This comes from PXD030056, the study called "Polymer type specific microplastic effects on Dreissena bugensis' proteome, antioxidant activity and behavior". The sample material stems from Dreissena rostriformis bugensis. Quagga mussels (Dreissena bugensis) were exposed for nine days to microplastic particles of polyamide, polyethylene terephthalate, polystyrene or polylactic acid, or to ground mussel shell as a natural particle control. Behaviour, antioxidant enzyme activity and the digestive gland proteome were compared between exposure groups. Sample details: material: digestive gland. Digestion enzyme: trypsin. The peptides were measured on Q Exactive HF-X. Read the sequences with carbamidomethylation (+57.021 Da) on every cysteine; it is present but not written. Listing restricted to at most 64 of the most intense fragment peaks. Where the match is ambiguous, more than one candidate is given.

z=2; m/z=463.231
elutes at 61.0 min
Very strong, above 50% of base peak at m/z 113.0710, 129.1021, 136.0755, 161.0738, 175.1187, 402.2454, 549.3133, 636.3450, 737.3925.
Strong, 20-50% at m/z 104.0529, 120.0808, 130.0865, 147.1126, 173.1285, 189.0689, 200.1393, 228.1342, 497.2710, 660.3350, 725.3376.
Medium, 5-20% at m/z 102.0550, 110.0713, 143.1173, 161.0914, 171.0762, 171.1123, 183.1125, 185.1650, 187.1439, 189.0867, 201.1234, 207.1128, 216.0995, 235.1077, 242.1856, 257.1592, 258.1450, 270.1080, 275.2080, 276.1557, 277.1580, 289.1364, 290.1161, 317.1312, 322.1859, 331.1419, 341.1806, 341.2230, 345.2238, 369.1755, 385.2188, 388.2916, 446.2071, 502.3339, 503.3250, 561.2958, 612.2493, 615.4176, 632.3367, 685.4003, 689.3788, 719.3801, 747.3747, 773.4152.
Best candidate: GMTSFGAVR
Confidence: near certain
Also possible: -
Modified residues: none | Molecular formula: C39H64N12O12S | Theoretical neutral mass: 924.4487 Da | Bond coverage: 6 of 8 | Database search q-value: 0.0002
Assignments: 104.05 is M immonium; 120.08 is F immonium; 143.12 is int(AV-CO); 161.07 is a_2; 161.09 is int(TS-CO); 171.08 is int(TS-H2O); 171.11 is int(AV); 175.12 is y_1; 189.07 is b_2; 189.09 is int(TS); 207.11 is int(SF-CO); 228.13 is int(GAV); 235.11 is int(SF); 257.16 is y_2-NH3; 290.12 is b_3; 345.22 is y_3; 385.22 is y_4-NH3; 402.25 is y_4; 549.31 is y_5; 636.35 is y_6; 719.38 is y_7-H2O; 737.39 is y_7